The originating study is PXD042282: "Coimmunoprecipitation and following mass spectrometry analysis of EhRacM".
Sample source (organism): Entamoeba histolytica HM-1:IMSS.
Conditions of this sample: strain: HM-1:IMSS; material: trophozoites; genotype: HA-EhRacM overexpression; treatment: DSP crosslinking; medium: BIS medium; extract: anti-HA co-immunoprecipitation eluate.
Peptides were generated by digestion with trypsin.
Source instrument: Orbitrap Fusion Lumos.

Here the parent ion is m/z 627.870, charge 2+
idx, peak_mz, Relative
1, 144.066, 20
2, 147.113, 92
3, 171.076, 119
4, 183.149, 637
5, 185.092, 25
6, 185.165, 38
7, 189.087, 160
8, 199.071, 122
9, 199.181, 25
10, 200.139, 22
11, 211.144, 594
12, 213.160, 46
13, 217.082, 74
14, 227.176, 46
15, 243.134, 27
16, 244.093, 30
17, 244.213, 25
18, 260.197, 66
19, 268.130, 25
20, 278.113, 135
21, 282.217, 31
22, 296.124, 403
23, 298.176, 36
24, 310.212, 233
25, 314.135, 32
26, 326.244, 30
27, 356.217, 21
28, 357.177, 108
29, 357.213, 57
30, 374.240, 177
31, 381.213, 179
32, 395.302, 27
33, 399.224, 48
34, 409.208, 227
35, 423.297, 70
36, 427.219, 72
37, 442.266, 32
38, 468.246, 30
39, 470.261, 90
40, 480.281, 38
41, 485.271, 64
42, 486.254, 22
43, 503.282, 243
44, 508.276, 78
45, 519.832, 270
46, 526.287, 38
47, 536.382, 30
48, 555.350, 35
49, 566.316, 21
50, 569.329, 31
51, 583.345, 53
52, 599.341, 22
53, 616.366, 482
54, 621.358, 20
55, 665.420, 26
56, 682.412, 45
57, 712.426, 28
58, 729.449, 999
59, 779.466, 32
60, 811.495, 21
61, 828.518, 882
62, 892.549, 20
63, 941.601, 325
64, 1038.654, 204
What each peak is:
147.11: y1 +K
260.20: y2 +L
374.24: y3 +N
503.28: y4 +E
616.37: y5 +L
729.45: y6 +L
828.52: y7 +V
941.60: y8 +L
1038.65: y9 +P
519.83: y9++
217.08: b2 +ES
314.14: b3 +P
427.22: b4 +L
526.29: b5 +V
357.21: y3-NH3
485.27: y4-H2O
486.25: y4-NH3
599.34: y5-NH3
712.43: y6-NH3
811.50: y7-NH3
199.07: b2-H2O
296.12: b3-H2O
409.21: b4-H2O
508.28: b5-H2O
621.36: b6-H2O
189.09: a2
399.22: a4
183.15: int. PL-CO
185.09: int. SP
185.17: int. LV-CO
199.18: int. LL-CO
211.14: int. PL
213.16: int. LV
227.18: int. LL
243.13: int. LE
244.09: int. EN
298.18: int. SPL
310.21: int. PLV
326.24: int. LVL
356.22: int. LLE
357.18: int. LEN
423.30: int. PLVL
470.26: int. LLEN
536.38: int. PLVLL
665.42: int. PLVLLE
Proposed peptides:
1. ESPLVLLENLK, secure, 99%
Mods: none
Molecular formula: C57H99N13O18
Theoretical neutral mass: 1253.7231 Da
Cleavages seen: 9 of 10
Taxon: Entamoeba histolytica
Order not shown by the fragments: E1-S2